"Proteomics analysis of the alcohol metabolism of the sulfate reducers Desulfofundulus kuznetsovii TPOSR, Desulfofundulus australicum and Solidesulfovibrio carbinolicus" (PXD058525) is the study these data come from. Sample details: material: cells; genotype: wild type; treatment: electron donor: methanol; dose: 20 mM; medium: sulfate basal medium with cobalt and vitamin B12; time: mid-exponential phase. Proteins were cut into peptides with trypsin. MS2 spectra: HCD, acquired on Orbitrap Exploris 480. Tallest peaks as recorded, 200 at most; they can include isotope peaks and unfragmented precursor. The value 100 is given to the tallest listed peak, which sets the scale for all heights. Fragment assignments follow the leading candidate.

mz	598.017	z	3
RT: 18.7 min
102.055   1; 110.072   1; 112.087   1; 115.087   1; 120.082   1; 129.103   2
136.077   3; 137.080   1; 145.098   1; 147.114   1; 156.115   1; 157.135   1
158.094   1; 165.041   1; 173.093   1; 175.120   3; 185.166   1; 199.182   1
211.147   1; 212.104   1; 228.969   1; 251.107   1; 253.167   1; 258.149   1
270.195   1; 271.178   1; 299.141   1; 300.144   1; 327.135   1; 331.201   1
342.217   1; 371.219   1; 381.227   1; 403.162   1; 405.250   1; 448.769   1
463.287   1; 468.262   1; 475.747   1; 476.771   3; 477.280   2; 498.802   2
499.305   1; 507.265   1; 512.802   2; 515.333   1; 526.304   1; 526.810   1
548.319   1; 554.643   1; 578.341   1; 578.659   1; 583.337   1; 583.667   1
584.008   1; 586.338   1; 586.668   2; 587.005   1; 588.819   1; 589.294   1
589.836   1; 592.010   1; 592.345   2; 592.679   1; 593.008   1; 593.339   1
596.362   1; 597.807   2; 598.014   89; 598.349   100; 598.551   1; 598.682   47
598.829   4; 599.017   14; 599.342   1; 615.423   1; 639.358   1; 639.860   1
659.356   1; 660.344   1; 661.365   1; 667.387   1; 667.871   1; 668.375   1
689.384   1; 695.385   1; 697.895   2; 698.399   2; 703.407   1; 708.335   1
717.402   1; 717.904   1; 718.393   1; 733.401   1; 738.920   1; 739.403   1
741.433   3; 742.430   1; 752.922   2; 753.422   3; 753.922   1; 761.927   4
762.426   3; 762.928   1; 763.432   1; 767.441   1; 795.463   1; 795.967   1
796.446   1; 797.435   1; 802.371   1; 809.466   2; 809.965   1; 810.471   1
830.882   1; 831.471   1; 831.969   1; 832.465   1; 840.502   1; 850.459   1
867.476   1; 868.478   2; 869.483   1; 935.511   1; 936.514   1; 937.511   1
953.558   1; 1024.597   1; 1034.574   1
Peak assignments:
y1+ +R 175.120
y5+ 515.333
y7+ +PE 741.433
y7++ 371.219
y8+ +V 840.502
y9++ +R 498.802
y13++ 697.895
y15++ +GA 761.927
b2+ +LR 270.195
b6+ 596.362
b7+ +A 667.387
b8+ +E 796.446
b9++ +R 476.771
b10++ +V 526.304
b12++ +PE 639.358
b13++ +G 667.871
b14++ +V 717.402
b15++ +A 752.922
b16++ +L 809.466
y1-NH3+ 158.094
y2-NH3+ 271.178
y3-NH3+ 342.217
y11-H2O++ 589.836
y13-NH3++ 689.384
y15-NH3++ 753.422
y16-NH3++ 831.471
b2-NH3+ 253.167
b4-NH3+ 381.227
b6-H2O+ 578.341
b9-NH3+ 935.511
b9-NH3++ 468.262
b10-NH3+ 1034.574
b13-NH3++ 659.356
p-H2O+++ 592.010
p-NH3+++ 592.345
p+++ 598.014
int. TA-CO 145.098
int. TA 173.093
imm. E 102.055
imm. R-NH3 112.087
y9++ 13C 499.305
b10++ 13C 526.810
p-NH3+++ 13C 592.679
p-NH3+++ 13C2 593.008
p-NH3+++ 13C3 593.339
p+++ 13C 598.349
p+++ 13C2 598.682
p+++ 13C3 599.017
b12++ 13C 639.860
b13++ 13C 668.375
y13++ 13C 698.399
b14++ 13C 717.904
y7+ 13C 742.430
y15-NH3++ 13C 753.922
y15++ 13C 762.426
y15++ 13C2 762.928
y15++ 13C3 763.432
b16++ 13C 809.965
b16++ 13C2 810.471
y16-NH3++ 13C 831.969
y16-NH3++ 13C2 832.465
b9-NH3+ 13C 936.514
b9-NH3+ 13C2 937.511
Proposed peptides: {"LRGAPTAERVPEGVALR": "almost certain"}
Modifications: none | Molecular formula: C77H134N26O23 | Calculated mass: 1791.0115 Da | Intensity explained: 86% | Cleavages seen: 12 of 16 | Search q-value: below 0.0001 | Precursor neutral mass: 1791.029 Da